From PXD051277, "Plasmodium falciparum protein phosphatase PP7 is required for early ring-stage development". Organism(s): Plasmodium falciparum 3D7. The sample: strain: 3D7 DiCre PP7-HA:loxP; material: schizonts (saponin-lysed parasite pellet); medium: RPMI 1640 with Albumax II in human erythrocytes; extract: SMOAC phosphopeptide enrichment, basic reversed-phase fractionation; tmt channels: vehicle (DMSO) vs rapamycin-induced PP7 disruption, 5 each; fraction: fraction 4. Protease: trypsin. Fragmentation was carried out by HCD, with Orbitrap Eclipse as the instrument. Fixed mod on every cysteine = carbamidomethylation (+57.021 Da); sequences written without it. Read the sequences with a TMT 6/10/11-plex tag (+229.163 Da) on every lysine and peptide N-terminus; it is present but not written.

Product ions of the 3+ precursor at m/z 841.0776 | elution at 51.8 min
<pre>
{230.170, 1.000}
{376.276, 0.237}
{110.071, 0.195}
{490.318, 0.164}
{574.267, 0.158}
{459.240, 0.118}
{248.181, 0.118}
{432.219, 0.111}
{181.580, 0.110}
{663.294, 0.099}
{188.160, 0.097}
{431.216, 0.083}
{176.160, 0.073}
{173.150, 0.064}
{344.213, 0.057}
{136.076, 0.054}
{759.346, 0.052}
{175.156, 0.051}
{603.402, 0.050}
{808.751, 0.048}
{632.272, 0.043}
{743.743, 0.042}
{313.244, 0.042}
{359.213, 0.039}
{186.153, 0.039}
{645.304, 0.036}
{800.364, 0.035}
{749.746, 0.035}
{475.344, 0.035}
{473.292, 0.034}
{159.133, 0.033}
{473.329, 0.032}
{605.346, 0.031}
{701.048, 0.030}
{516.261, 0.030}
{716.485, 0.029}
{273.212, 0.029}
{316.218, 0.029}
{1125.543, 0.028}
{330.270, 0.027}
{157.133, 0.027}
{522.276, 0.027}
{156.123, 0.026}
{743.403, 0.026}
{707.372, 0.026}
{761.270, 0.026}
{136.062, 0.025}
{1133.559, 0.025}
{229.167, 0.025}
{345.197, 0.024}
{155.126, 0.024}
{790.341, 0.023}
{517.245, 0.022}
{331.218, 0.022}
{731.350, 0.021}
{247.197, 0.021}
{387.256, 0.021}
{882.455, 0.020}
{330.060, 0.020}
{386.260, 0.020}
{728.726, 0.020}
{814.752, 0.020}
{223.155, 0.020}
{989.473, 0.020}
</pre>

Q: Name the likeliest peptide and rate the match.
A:
- NDDANLS[Phospho]KDENYNNK (prob. 0.95)

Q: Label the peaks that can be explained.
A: immonium Y (136.076), tag ion (230.170), a1 (316.218), b1 (344.213), y1 (376.276), b2 (459.240), y2-NH3 (473.292), y2 (490.318), b3 (574.267), b4 (645.304), b9-H3PO4++ (707.372), a5 (731.350), b5 (759.346), y7 (1125.543)